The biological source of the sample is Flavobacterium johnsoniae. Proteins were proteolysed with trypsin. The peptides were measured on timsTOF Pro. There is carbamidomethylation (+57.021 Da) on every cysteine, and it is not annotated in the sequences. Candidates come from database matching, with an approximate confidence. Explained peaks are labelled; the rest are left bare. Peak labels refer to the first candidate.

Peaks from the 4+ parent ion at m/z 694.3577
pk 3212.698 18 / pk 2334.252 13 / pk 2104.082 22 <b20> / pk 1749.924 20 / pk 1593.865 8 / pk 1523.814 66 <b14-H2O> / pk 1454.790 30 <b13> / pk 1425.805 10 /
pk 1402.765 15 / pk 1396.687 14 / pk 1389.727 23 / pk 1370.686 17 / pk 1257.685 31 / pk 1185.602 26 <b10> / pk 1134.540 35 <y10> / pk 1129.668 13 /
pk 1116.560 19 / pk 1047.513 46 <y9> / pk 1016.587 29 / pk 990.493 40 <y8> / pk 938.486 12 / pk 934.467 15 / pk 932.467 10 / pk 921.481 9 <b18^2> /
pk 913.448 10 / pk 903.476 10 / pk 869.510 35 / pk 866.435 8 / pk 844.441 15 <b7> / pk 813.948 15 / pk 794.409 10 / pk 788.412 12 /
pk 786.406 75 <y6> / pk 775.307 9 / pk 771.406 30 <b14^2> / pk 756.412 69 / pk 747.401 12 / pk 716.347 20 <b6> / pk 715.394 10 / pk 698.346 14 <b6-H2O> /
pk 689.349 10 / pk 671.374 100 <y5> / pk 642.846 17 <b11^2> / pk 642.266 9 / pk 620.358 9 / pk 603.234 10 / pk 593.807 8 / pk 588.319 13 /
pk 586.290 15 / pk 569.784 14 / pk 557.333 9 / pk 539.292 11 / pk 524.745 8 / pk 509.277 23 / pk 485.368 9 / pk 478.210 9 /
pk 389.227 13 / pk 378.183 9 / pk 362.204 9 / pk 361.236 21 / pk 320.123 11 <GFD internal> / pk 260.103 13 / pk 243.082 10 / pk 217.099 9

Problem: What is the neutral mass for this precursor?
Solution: 2773.402 Da, where the mass equals 4 times (m/z − 1.00728).

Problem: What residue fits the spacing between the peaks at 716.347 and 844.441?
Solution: Difference 128.094, in line with lysine (K) (residue mass 128.095).

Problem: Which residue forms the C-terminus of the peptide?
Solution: Lysine [K].

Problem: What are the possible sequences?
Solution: EKESELKVNQVGLSVSGGFDYFITK (99%)

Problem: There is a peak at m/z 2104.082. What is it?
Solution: m/z 2104.082 is identified as b20, representing the first 20 residues (EKESELKVNQVGLSVSGGFD), charge 1+.

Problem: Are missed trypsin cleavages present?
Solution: Yes: after K2 and K7 (2 in all).